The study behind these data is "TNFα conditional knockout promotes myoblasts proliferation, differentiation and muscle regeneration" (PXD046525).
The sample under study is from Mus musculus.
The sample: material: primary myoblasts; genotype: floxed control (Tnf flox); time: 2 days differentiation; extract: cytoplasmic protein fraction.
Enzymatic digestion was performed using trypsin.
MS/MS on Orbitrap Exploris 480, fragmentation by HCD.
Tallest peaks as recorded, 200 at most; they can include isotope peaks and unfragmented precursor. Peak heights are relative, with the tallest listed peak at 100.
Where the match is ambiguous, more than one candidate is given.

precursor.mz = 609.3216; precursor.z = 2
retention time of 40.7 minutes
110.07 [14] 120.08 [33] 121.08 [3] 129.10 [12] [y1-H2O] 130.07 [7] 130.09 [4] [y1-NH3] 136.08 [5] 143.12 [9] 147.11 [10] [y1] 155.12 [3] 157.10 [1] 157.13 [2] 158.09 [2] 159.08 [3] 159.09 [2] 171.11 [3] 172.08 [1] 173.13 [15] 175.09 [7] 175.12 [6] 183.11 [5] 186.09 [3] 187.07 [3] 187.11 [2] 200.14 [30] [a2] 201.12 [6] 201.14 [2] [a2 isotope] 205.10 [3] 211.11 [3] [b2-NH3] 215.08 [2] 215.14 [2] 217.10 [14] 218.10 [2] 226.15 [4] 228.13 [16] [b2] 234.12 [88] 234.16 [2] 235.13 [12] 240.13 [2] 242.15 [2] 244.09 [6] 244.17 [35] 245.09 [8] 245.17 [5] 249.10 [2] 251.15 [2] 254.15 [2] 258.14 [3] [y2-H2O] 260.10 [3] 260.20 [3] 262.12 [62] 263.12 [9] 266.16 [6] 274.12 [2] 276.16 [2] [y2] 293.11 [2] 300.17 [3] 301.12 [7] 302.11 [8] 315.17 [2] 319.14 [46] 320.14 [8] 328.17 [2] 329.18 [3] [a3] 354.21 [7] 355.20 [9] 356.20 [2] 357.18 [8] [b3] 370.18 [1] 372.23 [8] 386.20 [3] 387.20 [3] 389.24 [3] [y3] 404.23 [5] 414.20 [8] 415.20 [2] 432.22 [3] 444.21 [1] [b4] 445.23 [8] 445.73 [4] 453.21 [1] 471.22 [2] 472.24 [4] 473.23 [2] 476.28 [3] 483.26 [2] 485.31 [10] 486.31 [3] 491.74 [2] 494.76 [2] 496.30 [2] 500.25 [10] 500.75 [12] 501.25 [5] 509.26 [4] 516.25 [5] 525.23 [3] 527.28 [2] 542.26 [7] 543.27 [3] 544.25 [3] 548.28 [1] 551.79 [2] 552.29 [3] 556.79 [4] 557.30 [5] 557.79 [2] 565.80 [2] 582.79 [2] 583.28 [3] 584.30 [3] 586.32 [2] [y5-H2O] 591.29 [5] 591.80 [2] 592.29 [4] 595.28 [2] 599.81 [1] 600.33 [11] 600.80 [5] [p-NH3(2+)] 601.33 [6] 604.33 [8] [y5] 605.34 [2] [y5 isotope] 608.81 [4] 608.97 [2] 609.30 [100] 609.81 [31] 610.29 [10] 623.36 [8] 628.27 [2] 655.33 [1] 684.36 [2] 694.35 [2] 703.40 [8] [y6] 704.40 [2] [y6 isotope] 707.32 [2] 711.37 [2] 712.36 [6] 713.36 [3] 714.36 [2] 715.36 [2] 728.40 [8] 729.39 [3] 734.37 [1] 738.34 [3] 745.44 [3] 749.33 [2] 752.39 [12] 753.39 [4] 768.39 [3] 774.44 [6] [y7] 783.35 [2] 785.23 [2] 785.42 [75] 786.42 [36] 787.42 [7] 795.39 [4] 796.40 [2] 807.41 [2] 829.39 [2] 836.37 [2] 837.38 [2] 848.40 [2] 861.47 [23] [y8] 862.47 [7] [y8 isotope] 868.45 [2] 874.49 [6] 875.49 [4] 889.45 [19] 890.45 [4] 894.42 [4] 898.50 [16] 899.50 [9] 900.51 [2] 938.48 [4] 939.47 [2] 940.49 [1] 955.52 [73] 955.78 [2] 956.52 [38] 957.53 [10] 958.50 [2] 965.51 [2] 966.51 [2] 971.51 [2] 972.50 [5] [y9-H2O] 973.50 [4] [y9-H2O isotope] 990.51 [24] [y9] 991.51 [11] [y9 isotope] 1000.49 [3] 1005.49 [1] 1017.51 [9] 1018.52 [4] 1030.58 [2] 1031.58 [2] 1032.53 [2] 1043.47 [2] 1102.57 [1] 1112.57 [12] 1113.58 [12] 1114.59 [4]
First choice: NLESAVSQIEK - high, 95%
Mods: none | Elemental formula: C51H88N14O20 | Matched intensity: 13% | Bond coverage: 8 of 10 | Residues whose order the peaks leave open: N1-L2, S7-Q8
Further peaks fit a co-eluting peptide: NFGIGQDIQPK, charge 2, m/z 608.82; its peaks: 244.17 [y2] | 262.12 [b2] | 319.14 [b3] | 372.23 [y3] | 432.22 [b4] | 485.31 [y4] | 600.33 [y5] | 728.40 [y6] | 785.42 [y7] | 898.50 [y8] | 955.52 [y9]